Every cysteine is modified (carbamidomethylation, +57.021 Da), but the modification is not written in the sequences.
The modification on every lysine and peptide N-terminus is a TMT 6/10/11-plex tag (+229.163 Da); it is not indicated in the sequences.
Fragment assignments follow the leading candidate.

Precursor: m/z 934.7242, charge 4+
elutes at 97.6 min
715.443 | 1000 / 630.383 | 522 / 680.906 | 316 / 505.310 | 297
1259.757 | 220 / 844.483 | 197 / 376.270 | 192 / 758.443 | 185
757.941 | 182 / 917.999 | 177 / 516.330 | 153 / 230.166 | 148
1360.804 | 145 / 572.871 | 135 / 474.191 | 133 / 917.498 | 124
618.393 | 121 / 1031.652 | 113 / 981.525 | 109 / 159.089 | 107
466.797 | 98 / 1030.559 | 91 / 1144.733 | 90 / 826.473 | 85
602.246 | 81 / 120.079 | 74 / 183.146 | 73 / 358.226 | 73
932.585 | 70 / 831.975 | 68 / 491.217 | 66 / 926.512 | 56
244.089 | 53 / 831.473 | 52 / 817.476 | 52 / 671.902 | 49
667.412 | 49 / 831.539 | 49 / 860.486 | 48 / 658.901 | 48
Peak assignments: [(376.270, "y(1) +K"), (505.310, "y(2) +E"), (618.393, "y(3) +I"), (715.443, "y(4) +P"), (358.226, "y(4) 2+"), (844.483, "y(5) +E"), (1030.559, "y(6) +W"), (831.539, "b(3) +MKL"), (932.585, "b(4) +T"), (466.797, "b(4) 2+"), (1031.652, "b(5) +V"), (516.330, "b(5) 2+"), (1144.733, "b(6) +I"), (572.871, "b(6) 2+"), (1259.757, "b(7) +D"), (630.383, "b(7) 2+"), (1360.804, "b(8) +T"), (680.906, "b(8) 2+"), (757.941, "b(10) 2+ +PG"), (831.473, "b(11) 2+ +F"), (917.498, "b(13) 2+ +GD"), (981.525, "b(14) 2+ +Q"), (826.473, "y(5)-H2O"), (671.902, "b(8)-H2O 2+"), (244.089, "int. DQ"), (474.191, "int. PGFGD"), (602.246, "int. PGFGDQ"), (120.079, "imm. F"), (159.089, "imm. W"), (230.166, "whole tag"), (758.443, "b(10) 2+ M+1"), (831.975, "b(11) 2+ M+1"), (917.999, "b(13) 2+ M+1")]
Suggested sequence: MKLTVIDTPGFGDQINNENCWEPIEK (confidence 99%)
PTMs: only the fixed ones; Calculated mass: 3734.9257 Da; Mass error: -15.5 ppm; Share of listed intensity explained: 93%; Cleavages seen: 16 of 25; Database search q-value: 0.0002; Protein: Neuronal-specific septin-3 (Septin3, Q9Z1S5); Position in protein: 119-144; Order taken from the database: M1-L3, P9-G10, G12-D13, I15-C20

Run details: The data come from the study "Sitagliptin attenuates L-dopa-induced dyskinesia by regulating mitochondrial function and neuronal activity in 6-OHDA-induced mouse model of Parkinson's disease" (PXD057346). Source species: Mus musculus. Sample details: run type: fraction series; material: striatum; mixed conditions: vehicle + L-dopa and sitagliptin + L-dopa; fraction: fraction 07. Proteolytic enzyme: trypsin. These are HCD spectra acquired on Orbitrap Exploris 240.